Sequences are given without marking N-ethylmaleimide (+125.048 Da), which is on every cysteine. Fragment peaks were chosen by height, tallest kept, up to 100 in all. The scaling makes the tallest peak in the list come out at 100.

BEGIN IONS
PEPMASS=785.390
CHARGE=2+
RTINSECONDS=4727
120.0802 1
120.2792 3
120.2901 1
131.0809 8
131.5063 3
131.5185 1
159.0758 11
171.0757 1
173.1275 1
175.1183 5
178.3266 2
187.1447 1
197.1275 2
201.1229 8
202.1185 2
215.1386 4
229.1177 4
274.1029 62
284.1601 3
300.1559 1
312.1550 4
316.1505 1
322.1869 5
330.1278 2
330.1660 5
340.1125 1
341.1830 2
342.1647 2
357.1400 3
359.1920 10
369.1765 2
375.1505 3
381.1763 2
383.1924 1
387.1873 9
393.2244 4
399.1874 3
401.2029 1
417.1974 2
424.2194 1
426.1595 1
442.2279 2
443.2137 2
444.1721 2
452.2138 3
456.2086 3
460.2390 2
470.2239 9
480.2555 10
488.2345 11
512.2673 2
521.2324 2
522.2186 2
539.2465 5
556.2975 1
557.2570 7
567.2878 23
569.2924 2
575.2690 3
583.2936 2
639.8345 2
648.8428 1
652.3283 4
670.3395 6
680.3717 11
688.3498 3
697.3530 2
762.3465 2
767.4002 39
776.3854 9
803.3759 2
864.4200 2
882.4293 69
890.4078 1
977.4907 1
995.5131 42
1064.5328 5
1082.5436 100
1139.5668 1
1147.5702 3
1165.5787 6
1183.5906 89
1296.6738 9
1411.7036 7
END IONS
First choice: SADLTSLDSLSSAFR
Conf.: secure
PTMs: none | Chemical formula: C66H108N18O26 | Calculated monoisotopic mass: 1568.7682 Da | Share of listed intensity explained: 89% | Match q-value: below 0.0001 | Observed mass: 1568.765 Da | Specificity: one end was not made by the enzyme | Residues the ladder does not order: S1-A2
Peaks accounted for: 175.1183 -> y1, 322.1869 -> y2, 393.2244 -> y3, 480.2555 -> y4, 567.2878 -> y5, 680.3717 -> y6, 767.4002 -> y7, 882.4293 -> y8, 995.5131 -> y9, 1082.5436 -> y10, 1183.5906 -> y11, 1296.6738 -> y12, 648.8428 -> y12++, 1411.7036 -> y13, 159.0758 -> b2, 274.1029 -> b3, 387.1873 -> b4, 488.2345 -> b5, 575.2690 -> b6, 688.3498 -> b7, 803.3759 -> b8, 890.4078 -> b9, 864.4200 -> y8-H2O, 1064.5328 -> y10-H2O, 1165.5787 -> y11-H2O, 583.2936 -> y11-H2O++, 639.8345 -> y12-H2O++, 697.3530 -> y13-H2O++, 369.1765 -> b4-H2O, 470.2239 -> b5-H2O, 557.2570 -> b6-H2O, 670.3395 -> b7-H2O, 131.0809 -> a2, 359.1920 -> a4, 460.2390 -> a5, 776.3854 -> precursor-H2O++, 173.1275 -> int SL-CO, 187.1447 -> int LT-CO, 197.1275 -> int LT-H2O, 201.1229 -> int SL, 215.1386 -> int LT, 229.1177 -> int DL, 300.1559 -> int ADL, 312.1550 -> int DLT-H2O, 316.1505 -> int SLD, 330.1660 -> int DLT, 401.2029 -> int ADLT, 417.1974 -> int DLTS, 120.0802 -> imm(F)

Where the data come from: Species in the dataset: Yarrowia lipolytica and Rhodotorula toruloides. Sample details: strain: IFO0880; material: cells; method: label-free data-dependent acquisition, Orbitrap Fusion Lumos. Protease: trypsin. Fragmentation type: HCD.